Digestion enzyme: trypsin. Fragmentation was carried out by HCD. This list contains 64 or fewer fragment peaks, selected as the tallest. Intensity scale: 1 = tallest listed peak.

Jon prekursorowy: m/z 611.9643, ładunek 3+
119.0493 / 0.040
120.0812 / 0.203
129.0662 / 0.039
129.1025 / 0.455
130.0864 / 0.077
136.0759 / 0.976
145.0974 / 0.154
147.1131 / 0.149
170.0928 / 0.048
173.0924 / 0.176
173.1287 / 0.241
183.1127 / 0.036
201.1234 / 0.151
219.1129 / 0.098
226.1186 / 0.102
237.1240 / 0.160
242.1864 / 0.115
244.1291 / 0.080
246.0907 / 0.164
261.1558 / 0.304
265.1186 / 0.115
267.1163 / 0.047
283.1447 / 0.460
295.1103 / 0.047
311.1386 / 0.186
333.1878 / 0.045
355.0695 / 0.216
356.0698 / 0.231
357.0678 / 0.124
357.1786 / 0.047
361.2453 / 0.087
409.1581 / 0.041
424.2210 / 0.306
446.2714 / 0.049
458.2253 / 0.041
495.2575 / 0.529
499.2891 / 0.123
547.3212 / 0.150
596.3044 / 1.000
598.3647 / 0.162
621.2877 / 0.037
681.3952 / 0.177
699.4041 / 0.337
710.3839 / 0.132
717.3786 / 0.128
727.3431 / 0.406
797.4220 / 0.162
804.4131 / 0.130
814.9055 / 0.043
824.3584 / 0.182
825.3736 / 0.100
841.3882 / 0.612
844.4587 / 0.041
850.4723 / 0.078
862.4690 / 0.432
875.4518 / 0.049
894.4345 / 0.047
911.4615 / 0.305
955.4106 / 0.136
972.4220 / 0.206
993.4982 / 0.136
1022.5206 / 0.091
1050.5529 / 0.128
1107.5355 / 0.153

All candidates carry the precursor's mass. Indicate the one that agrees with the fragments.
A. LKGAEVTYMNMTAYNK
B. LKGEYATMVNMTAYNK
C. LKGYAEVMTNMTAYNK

Answer A: LKGAEVTYMNMTAYNK. Matched ions (b and y): 13 for A, 11 for B and 10 for C.

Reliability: fairly high, 90%
Ions assigned:
ion	m/z
internal GA	129.0662
y1-H2O	129.1025
y1-NH3	130.0864
imm(Y)	136.0759
internal TA-CO	145.0974
y1	147.1131
internal TA	173.0924
internal VT-CO	173.1287
internal VT-H2O	183.1127
internal VT	201.1234
internal TY-CO	237.1240
b2	242.1864
y2-NH3	244.1291
internal MN	246.0907
y2	261.1558
internal TY	265.1186
internal YM-CO	267.1163
internal YM	295.1103
internal GAEV	357.1786
y3	424.2210
y4	495.2575
b5	499.2891
y5	596.3044
b7-H2O	681.3952
b7	699.4041
y6	727.3431
y7-NH3	824.3584
y7	841.3882
b8-H2O	844.4587
b8	862.4690
y8-NH3	955.4106
y8	972.4220
b9	993.4982